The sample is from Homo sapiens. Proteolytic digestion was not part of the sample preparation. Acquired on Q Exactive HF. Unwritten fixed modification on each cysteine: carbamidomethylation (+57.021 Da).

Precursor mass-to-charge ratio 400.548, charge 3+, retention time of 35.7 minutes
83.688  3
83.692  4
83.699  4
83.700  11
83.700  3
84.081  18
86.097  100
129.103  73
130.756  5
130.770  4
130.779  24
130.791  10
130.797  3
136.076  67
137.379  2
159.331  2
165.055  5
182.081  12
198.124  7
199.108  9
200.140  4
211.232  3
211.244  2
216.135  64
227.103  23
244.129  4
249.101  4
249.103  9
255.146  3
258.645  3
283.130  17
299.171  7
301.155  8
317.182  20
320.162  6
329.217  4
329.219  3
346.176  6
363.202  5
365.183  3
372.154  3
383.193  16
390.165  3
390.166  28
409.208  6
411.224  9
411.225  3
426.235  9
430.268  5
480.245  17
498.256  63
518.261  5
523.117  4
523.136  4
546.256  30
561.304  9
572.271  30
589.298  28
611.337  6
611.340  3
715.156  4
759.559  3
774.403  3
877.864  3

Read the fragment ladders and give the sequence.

From precursor m/z 400.548 and charge 3+, the neutral mass comes to 1198.622 Da.

Reading the y ions from the C-terminus, with water plus a proton (19.018) as the start:
y1 182.081: +163.063 = Y
y2 283.130: +101.049 = T
y3 411.224: +128.094 = K
y4 498.256: +87.032 = S
y5 611.340: +113.084 = L/I
y6 774.403: +163.063 = Y
Final y -> MH+: 425.23 = a gap of unknown composition

b series, read from the N-terminus, beginning at a proton (1.007):
b2 200.140: +199.133 = a gap, perhaps A + K
b4 426.235: +226.095 = a gap, perhaps E + P
b5 589.298: +163.063 = Y

So far the sequence reads {199.133}{226.095}YLSKTY, with masses in place of the unread parts. I and L are not distinguished.

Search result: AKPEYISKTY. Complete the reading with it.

Gap 199.133 -> AK (199.132)
Gap 226.095 -> PE (226.095)
The whole peptide comes to 1198.623 Da, against 1198.622 measured.

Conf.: 98%
Marked peaks: Imm-L/I = 86.097 | Imm-Y = 136.076 | internal-SK = 216.135 | y4 = 498.256 | b5-NH3 = 572.271 | b5 = 589.298 | internal-PEY = 390.166 | internal-PE = 227.103 | internal-SKT = 317.182 | Imm-K-NH3 = 84.081 | y4-H2O = 480.245 | y2 = 283.130 | y1 = 182.081 | b4 = 426.235 | a5 = 561.304 | internal-PE-CO = 199.108 | y3 = 411.224 | internal-SK-H2O = 198.124 | internal-SKT-H2O = 299.171 | b4-NH3 = 409.208 | internal-ISKT = 430.268 | internal-KPEY = 518.261 | b2 = 200.140 | internal-ISK = 329.219 | y6 = 774.403 | internal-PEY-H2O = 372.154 | y5 = 611.340